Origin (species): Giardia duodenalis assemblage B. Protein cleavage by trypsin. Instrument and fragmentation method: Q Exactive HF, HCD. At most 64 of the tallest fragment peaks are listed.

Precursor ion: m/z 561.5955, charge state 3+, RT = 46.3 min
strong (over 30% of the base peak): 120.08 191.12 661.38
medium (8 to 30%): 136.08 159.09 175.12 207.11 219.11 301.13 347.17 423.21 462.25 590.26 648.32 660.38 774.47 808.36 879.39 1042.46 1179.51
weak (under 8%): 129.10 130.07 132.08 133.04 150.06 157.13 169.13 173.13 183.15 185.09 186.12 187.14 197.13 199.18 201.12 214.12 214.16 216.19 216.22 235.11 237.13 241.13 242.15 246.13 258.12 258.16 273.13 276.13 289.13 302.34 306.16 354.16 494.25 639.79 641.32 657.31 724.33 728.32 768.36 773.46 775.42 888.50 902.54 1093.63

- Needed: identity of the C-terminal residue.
  Arginine, R.

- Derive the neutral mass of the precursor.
  1681.765 Da, the result of (m/z minus 1.00728) times 3.

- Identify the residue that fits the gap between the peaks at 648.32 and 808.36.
  The peaks are 160.04 apart, matching cysteine (C) with carbamidomethylation with residue mass 160.03.

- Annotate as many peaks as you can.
  175.12 = y1 +R; 306.16 = y2 +M; 462.25 = y4 +GV; 648.32 = y5 +W; 808.36 = y6 +C(+57.02); 879.39 = y7 +A; 1042.46 = y8 +Y; 1179.51 = y9 +H; 590.26 = y9++; 639.79 = y10++ +V; 768.36 = y12++ +AW; 219.11 = b2 +FA; 641.32 = b5 +WVH; 289.13 = y2-NH3; 724.33 = y11-NH3++; 191.12 = a2; 207.11 = int YA-CO; 235.11 = int YA; 237.13 = int VH; 258.12 = int AW; 273.13 = int HY-CO; 301.13 = int HY; 423.21 = int WVH; 494.25 = int AWVH; 120.08 = imm(F); 133.04 = imm(C(cam)); 136.08 = imm(Y); 159.09 = imm(W)

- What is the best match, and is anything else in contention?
  * FAWVHYAC(+57.02)WGVMR	0.99

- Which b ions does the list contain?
  b2 and b5.